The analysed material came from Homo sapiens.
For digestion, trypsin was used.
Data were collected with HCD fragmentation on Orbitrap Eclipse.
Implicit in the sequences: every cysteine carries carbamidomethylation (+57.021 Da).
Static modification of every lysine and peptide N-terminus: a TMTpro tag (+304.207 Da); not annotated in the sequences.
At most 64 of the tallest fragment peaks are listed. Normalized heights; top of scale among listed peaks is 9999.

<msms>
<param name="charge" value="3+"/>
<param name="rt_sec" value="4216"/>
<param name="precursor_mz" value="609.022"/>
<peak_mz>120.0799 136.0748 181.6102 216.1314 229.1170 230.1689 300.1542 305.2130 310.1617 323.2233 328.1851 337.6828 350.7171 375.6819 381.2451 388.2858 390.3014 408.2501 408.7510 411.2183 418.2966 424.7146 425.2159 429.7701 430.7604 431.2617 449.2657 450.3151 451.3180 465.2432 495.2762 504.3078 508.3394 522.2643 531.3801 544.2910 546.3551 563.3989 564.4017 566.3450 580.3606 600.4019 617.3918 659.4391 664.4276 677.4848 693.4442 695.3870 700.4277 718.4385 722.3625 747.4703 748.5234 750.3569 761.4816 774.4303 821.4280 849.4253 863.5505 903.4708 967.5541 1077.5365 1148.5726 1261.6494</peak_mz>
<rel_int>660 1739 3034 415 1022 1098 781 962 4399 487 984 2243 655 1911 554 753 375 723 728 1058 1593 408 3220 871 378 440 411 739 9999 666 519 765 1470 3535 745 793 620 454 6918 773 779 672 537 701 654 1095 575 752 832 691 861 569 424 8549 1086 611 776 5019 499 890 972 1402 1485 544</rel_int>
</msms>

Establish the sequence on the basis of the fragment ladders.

The 3+ precursor at m/z 609.022 corresponds to a neutral mass of 1824.044 Da.

y series from the C-terminal end, starting value H2O + H+ (19.018):
y1 451.3180: +432.3002 = K(+304.21)
y2 564.4017: +113.0837 = L/I
y3 677.4848: +113.0831 = L/I
y4 748.5234: +71.0386 = A
y5 863.5505: +115.0271 = D
Whole peptide (MH+) minus the last y ion: 961.50 = residues left unassigned

b series read N-terminus first; origin at a proton (1.007):
b1 465.2432: +464.2359 = C(+57.02) with the terminal +304.21
b2 522.2643: +57.0211 = G
b4 750.3569: +228.0926 = a gap consistent with D + L/I, or E + V, or M + P, or N + N
b5 849.4253: +99.0684 = V
b7 1077.5365: +228.1112 = a gap consistent with D + L/I, or E + V, or M + P
b8 1148.5726: +71.0361 = A
b9 1261.6494: +113.0768 = L/I
Delta mass, final b ion to full peptide (MH+ minus water): 545.39 = a gap consistent with K(+304.21) + L/I

From b 849.4253, y 863.5505 and the neutral mass: 113.08 = L/I

Combined: CG[228.0926]VLDALLK. These steps give only the mass of each gap. I and L are not distinguished.

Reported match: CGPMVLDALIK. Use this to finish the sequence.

The gap of 228.0926 is PM, calculated 228.093.
Calculated mass 1824.050 Da; observed 1824.044 Da.

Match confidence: 99%
Interpreted peaks: 451.3180 y1; 750.3569 b4; 564.4017 y2; 849.4253 b5; 522.2643 b2; 1148.5726 b8; 1077.5365 b7; 677.4848 y3; 229.1170 int LD; 328.1851 int VLD; 305.2130 tag ion; 722.3625 a4; 300.1542 int LDA; 821.4280 a5; 465.2432 b1; 1261.6494 b9; 863.5505 y5; 748.5234 y4